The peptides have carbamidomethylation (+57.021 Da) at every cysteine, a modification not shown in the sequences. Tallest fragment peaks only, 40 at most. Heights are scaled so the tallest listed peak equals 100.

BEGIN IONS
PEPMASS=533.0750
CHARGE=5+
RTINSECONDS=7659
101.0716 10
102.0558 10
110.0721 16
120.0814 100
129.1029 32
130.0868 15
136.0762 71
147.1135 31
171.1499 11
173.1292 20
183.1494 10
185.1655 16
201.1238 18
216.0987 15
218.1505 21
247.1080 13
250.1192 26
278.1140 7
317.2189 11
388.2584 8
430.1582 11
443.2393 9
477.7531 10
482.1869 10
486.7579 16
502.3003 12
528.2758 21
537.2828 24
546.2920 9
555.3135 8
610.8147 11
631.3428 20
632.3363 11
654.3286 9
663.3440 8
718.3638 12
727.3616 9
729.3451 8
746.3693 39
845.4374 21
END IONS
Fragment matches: immonium Q = 101.07, immonium E = 102.06, immonium H = 110.07, immonium F = 120.08, y1-H2O = 129.10, y1-NH3 = 130.09, immonium Y = 136.08, y1 = 147.11, a2 = 183.15, y2-NH3 = 201.12, int. SQ = 216.10, y2 = 218.15, y3 = 317.22, y4 = 388.26, int. DENA = 430.16, b8-H2O++ = 443.24, b9-H2O++ = 486.76, y5 = 502.30, b10-H2O++ = 537.28, b10++ = 546.29, b11-H2O++ = 610.81, y6 = 631.34, b5 = 632.34, b12-H2O++ = 654.33, b12++ = 663.34, b13-H2O++ = 718.36, b13++ = 727.36, y7-NH3 = 729.35, y7 = 746.37, y8 = 845.44
Call: PIHHFLGTSTFSQYTVVDENAVAK (prob. 0.99)
Mods: none; Elemental formula: C121H181N31O37; Monoisotopic mass: 2660.3235 Da; Protein's organism: Homo sapiens; Precursor neutral mass: 2660.339 Da

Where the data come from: The origin of the sample is Homo sapiens. Conditions of this sample: method: Q Exactive, LC-MS/MS. The proteins underwent trypsin digestion. The technique used to fragment the peptides was HCD.